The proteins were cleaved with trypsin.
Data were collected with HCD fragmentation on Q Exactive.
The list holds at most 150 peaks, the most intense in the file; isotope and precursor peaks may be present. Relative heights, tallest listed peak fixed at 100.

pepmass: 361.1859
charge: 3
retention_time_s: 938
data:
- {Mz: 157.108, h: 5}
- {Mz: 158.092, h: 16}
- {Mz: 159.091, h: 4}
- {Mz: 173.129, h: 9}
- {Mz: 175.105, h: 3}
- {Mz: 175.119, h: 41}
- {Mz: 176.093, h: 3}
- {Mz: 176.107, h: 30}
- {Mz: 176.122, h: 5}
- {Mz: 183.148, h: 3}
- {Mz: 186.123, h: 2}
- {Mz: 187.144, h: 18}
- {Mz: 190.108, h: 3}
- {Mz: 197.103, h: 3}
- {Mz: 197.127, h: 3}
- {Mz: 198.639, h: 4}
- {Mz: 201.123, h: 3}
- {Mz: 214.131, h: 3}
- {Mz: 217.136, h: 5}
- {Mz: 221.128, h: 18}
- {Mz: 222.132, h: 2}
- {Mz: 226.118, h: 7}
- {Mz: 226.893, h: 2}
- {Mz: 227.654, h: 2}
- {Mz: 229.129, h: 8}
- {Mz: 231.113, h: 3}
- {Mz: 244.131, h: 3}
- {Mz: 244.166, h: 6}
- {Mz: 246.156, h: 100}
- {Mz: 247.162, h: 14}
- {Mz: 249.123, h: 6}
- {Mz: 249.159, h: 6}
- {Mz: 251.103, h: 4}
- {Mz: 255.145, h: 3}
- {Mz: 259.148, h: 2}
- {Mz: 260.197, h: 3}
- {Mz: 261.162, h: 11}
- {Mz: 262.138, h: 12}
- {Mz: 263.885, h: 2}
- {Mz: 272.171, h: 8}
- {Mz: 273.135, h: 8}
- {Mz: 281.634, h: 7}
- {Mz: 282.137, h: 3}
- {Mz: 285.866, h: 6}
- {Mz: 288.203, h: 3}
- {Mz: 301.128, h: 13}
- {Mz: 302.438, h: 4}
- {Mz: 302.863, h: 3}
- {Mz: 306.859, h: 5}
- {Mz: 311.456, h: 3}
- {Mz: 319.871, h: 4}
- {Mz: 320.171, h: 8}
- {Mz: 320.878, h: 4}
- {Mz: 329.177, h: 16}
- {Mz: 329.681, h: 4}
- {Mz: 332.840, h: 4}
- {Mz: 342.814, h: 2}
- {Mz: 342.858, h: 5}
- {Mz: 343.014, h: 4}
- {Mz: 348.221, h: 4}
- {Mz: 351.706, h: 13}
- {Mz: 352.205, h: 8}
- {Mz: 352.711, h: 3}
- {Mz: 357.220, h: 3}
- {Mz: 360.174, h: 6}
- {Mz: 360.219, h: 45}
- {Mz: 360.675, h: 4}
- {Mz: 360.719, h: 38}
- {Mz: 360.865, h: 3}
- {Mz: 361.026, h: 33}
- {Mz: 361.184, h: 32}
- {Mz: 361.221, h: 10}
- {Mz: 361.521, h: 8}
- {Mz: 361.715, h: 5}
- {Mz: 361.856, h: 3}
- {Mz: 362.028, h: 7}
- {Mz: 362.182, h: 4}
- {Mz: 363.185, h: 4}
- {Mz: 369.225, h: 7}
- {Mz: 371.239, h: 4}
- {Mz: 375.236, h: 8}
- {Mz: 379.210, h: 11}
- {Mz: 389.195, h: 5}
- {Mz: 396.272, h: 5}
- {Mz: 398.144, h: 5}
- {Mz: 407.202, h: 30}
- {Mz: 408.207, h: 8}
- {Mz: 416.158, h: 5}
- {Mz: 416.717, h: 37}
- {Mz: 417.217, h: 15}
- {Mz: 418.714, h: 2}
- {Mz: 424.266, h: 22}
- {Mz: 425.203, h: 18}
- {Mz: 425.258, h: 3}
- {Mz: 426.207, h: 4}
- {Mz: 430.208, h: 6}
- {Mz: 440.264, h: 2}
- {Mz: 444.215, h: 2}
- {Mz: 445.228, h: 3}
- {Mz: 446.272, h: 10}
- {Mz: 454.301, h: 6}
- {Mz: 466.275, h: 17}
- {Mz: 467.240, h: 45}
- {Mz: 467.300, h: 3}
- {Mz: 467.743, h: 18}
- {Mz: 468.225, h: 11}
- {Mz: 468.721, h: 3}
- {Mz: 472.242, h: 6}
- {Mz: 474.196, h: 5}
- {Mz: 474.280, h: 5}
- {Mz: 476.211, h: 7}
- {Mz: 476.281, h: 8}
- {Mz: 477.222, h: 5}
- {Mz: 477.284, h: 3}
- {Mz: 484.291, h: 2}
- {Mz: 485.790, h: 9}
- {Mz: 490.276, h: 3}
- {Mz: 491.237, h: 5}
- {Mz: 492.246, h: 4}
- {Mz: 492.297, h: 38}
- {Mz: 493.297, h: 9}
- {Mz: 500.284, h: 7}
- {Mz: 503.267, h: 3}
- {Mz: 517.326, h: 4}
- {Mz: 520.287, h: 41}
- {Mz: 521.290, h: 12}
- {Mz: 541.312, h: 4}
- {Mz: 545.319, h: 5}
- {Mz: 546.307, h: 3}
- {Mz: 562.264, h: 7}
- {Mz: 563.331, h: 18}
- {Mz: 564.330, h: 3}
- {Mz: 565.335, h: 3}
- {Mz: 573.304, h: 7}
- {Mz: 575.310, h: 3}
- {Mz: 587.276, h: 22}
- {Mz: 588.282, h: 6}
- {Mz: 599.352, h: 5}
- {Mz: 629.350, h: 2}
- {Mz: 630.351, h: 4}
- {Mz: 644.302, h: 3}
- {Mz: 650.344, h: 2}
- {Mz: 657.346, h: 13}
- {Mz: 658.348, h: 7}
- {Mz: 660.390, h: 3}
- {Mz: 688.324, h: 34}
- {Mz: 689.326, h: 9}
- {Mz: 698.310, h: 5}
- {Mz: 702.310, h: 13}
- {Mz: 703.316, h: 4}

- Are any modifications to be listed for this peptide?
  No, there is none to report.

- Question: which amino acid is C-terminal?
  Lysine, written K.

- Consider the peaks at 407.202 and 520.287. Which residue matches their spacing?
  Observed difference: 113.085. Matching residue: leucine or isoleucine (L/I). Residue mass: 113.084.

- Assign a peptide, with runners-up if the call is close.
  {"RYSIHYDK": "99%"}

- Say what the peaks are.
  520.29 = b4 | 361.18 = parent³⁺ | 407.20 = b3 | 425.20 = y3 | 329.18 = b5²⁺ | 657.35 = b5 | 262.14 = y2 | 521.29 = b4 M+1 | 468.23 = b7²⁺ | 379.21 = a3 | 361.52 = parent³⁺ M+1 | 408.21 = b3 M+1 | 320.17 = b2 | 562.26 = y4 | 281.63 = y4²⁺ | 658.35 = b5 M+1 | 389.20 = b3-H2O | 329.68 = b5²⁺ M+1 | 426.21 = y3 M+1 | 361.86 = parent³⁺ M+2 | 282.14 = y4²⁺ M+1 | 244.13 = y2-H2O | 503.27 = b4-NH3 | 629.35 = a5